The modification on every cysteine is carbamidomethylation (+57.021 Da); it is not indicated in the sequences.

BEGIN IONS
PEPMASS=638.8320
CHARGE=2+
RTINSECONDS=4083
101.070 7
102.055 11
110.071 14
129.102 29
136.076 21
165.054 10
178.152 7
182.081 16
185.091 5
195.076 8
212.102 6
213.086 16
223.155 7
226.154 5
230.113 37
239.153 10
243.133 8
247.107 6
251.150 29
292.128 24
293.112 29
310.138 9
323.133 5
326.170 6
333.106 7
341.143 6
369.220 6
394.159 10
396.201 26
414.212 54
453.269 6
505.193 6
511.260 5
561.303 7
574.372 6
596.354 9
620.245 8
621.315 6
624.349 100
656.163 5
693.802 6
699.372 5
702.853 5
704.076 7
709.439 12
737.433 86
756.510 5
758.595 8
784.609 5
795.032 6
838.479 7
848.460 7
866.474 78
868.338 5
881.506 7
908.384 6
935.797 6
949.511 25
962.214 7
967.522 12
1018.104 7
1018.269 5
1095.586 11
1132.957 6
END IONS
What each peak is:
182.081 y(1) +Y
310.138 y(2) +Q
251.150 b(2) +HL
414.212 b(3) +Y
511.260 b(4) +P
624.349 b(5) +L
737.433 b(6) +I
369.220 b(6)++
866.474 b(7) +E
967.522 b(8) +T
1095.586 b(9) +Q
292.128 y(2)-H2O
293.112 y(2)-NH3
394.159 y(3)-NH3
396.201 b(3)-H2O
848.460 b(7)-H2O
949.511 b(8)-H2O
223.155 a(2)
596.354 a(5)
709.439 a(6)
838.479 a(7)
212.102 internal TQ-H2O
230.113 internal TQ
243.133 internal IE
453.269 internal PLIE
101.070 immonium Q
102.055 immonium E
110.071 immonium H
136.076 immonium Y
Leading candidate: HLYPLIETQY
Probability correct: 99%
Other candidates: none in contention
Theoretical neutral mass: 1275.6499 Da
Cleavages seen: 8 of 9
Neutral mass: 1275.649 Da

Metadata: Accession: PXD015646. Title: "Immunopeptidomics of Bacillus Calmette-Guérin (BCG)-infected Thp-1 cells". Recorded for this sample: organism: Homo sapiens infected with Mycobacterium bovis BCG; strain: THP-1; material: macrophage-like cells (PMA-differentiated); treatment: infection with BCG-GFP; extract: HLA class I-bound peptides (W6/32 immunoprecipitation); fraction: pooled even HPLC fractions. The experiment did not involve protease digestion of the sample. The experiment used Orbitrap Fusion Lumos as its mass spectrometer.